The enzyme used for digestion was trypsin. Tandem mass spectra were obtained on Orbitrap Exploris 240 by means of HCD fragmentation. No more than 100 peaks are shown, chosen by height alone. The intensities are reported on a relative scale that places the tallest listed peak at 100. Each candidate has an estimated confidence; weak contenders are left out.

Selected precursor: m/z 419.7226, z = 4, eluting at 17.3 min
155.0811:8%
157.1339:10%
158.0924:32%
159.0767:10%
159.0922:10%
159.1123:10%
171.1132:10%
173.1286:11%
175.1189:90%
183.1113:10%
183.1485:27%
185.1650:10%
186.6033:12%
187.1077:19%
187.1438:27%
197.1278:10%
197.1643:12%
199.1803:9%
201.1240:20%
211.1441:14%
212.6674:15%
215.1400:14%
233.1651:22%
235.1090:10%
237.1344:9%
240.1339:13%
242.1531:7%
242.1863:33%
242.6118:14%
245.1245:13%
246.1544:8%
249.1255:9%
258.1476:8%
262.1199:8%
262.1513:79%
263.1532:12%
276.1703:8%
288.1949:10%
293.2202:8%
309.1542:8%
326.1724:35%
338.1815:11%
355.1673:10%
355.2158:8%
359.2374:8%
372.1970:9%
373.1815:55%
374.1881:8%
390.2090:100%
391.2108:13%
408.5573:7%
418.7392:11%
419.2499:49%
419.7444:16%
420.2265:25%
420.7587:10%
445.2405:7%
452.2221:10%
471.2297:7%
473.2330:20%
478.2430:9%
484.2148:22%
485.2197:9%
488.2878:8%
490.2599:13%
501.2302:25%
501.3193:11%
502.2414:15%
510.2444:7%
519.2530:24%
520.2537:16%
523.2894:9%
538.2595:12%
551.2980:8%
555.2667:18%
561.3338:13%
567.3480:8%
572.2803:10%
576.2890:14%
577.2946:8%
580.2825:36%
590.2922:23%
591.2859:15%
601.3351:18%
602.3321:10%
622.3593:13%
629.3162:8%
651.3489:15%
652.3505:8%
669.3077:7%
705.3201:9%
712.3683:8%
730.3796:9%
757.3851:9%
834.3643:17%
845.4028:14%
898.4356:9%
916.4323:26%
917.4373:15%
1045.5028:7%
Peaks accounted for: y1-NH3 = 158.0924, y1 = 175.1189, y3-H2O++ = 186.6033, b2 = 242.1863, y2-NH3 = 245.1245, y2 = 262.1513, y2 iso1 = 263.1532, int(PLD) = 326.1724, y3-H2O = 372.1970, y3-NH3 = 373.1815, y3-NH3 iso1 = 374.1881, y3 = 390.2090, y3 iso1 = 391.2108, y4 = 519.2530, y4 iso1 = 520.2537, y9++ = 555.2667, b5 = 567.3480, y5-H2O = 572.2803, y5 = 590.2922, int(PLDFK) = 601.3351, y6 = 705.3201, int(PLDFKE) = 730.3796, y7 = 834.3643
Best match: LKPLDFKEN(deam)AEQSR - very high
PTMs: deamidation on N9 | Elemental formula: C73H118N20O25 | Error: +2.1 ppm | Share of listed intensity explained: 40% | Bonds covered: 9 of 13 | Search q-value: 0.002 | Residues the ladder does not order: L1-K2, P3-D5, F6-K7